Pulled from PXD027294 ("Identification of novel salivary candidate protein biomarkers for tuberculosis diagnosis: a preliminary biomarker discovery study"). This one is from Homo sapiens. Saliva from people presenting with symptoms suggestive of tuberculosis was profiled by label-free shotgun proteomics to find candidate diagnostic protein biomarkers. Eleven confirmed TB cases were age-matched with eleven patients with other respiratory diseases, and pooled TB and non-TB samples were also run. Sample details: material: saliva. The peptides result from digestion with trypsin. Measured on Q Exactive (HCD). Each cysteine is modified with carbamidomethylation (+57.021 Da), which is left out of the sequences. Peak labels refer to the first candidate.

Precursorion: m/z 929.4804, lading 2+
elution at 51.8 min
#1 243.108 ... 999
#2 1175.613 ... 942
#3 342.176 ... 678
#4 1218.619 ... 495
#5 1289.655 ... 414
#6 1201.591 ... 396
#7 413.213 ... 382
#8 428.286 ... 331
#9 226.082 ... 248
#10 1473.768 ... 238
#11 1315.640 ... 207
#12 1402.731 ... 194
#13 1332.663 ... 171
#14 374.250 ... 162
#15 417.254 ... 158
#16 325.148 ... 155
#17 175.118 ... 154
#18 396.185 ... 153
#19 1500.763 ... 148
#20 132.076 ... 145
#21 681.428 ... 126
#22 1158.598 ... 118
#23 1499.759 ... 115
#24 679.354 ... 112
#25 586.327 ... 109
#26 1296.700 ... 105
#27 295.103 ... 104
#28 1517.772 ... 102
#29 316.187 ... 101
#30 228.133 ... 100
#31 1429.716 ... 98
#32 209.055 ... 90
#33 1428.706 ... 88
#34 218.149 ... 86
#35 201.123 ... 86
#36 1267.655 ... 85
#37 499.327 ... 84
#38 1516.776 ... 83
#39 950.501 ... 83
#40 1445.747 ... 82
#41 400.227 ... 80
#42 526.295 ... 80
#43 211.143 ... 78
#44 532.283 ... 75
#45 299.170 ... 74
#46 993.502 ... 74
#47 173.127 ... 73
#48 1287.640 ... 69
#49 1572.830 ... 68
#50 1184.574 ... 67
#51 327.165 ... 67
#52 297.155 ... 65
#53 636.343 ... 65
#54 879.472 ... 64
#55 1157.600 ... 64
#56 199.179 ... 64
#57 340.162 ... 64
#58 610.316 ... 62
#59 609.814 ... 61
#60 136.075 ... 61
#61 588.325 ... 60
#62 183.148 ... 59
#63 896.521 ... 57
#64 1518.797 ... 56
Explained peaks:
175.12  y1
417.25  y3
532.28  y4
679.35  y5
879.47  y7
993.50  y8
1218.62  y10
609.81  y10++
1332.66  y11
1445.75  y12
1516.78  y13
243.11  b2
342.18  b3
413.21  b4
526.30  b5
400.23  y3-NH3
1201.59  y10-NH3
1315.64  y11-NH3
1428.71  y12-NH3
1499.76  y13-NH3
226.08  b2-NH3
325.15  b3-NH3
396.19  b4-NH3
173.13  internal TV-CO
201.12  internal TV
228.13  internal QV
299.17  internal QVA
340.16  internal NPQ
610.32  y10++ iso1
1429.72  y12-NH3 iso1
1500.76  y13-NH3 iso1
1517.77  y13 iso1
Matches:
1) NQVALNPQNTVFDAK[Carbamyl]R [good]
Chemical formula: C79H128N26O26
Theoretical neutral mass: 1856.9493 Da
Matched intensity: 57%
Cleavages seen: 11 of 15
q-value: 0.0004
Residues the ladder does not order: N1-Q2, P7-Q8, T10-V11, A14-K15